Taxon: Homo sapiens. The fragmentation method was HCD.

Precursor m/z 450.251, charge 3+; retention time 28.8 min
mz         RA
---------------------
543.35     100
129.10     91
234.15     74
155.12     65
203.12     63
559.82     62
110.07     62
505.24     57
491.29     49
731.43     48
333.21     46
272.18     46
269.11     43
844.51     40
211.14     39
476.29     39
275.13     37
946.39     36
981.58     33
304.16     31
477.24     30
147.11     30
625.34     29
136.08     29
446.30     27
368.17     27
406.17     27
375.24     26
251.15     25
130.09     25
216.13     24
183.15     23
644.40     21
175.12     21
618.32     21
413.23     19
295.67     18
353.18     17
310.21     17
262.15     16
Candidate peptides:
1) VMHHISTPLVSK | 99%
Monoisotopic mass: 1347.7333 Da | Bonds covered: 11 of 11 | Precursor neutral mass: 1347.731 Da | Order not fixed by the main ion series: none
Peak annotations: y5 (543.35) | y1-H2O (129.10) | y2 (234.15) | a2 (203.12) | y10^2+ (559.82) | imm(H) (110.07) | b4 (505.24) | y9^2+ (491.29) | y7 (731.43) | y3 (333.21) | y5^2+ (272.18) | int(MH) (269.11) | y8 (844.51) | int(PL) (211.14) | int(HH) (275.13) | y9 (981.58) | y1 (147.11) | y11^2+ (625.34) | y4 (446.30) | b3 (368.17) | int(MHH) (406.17) | int(HI) (251.15) | y1-NH3 (130.09) | y2-H2O (216.13) | int(PL-CO) (183.15) | y6 (644.40) | b5 (618.32) | b6^2+ (353.18) | int(PLV) (310.21)